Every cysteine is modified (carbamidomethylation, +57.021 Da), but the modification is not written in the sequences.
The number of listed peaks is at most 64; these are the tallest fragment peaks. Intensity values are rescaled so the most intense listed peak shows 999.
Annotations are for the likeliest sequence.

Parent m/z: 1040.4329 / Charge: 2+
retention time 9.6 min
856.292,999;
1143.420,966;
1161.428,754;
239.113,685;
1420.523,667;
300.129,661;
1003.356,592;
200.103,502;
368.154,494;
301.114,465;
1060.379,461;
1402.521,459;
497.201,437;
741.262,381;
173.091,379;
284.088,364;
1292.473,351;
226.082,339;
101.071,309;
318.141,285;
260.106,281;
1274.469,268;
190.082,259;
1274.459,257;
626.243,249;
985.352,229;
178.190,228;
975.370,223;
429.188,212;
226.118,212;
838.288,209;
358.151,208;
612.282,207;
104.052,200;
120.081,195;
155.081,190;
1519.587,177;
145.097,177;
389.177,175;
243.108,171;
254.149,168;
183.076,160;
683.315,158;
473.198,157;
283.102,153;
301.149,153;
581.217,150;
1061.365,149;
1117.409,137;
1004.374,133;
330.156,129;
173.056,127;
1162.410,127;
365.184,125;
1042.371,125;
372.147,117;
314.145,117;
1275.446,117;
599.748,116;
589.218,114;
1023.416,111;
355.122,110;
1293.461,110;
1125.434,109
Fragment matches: 190.08 is y2+ +NG | 318.14 is y3+ +Q | 389.18 is y4+ +A | 239.11 is b2+ +TH | 368.15 is b3+ +E | 497.20 is b4+ +E | 626.24 is b5+ +E | 741.26 is b6+ +D | 856.29 is b7+ +D | 1003.36 is b8+ +F | 1060.38 is b9+ +G | 1161.43 is b10+ +T | 581.22 is b10++ | 1292.47 is b11+ +M | 1420.52 is b12+ +Q | 1519.59 is b13+ +V | 173.06 is y2-NH3+ | 300.13 is y3-H2O+ | 301.11 is y3-NH3+ | 372.15 is y4-NH3+ | 473.20 is y5-NH3+ | 838.29 is b7-H2O+ | 985.35 is b8-H2O+ | 1042.37 is b9-H2O+ | 1143.42 is b10-H2O+ | 1274.46 is b11-H2O+ | 1402.52 is b12-H2O+ | 975.37 is a8+ | 145.10 is internal AT-CO | 155.08 is internal AT-H2O | 173.09 is internal AT | 200.10 is internal AQ | 243.11 is internal QN | 260.11 is internal MQ | 301.15 is internal TAQ | 314.15 is internal AQN | 101.07 is Imm-Q | 104.05 is Imm-M | 120.08 is Imm-F
Proposed peptide: THEEEDDFGTMQVATAQNG [very strong, 99%]
Mods: none | Precursor error: +1.2 ppm | Residues the ladder does not order: T1-H2, A14-T15, N18-G19

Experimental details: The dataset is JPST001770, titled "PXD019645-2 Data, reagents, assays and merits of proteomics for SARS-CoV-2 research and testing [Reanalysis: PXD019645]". Peptides were generated by digestion with trypsin. Analysis was carried out on Orbitrap Fusion Lumos.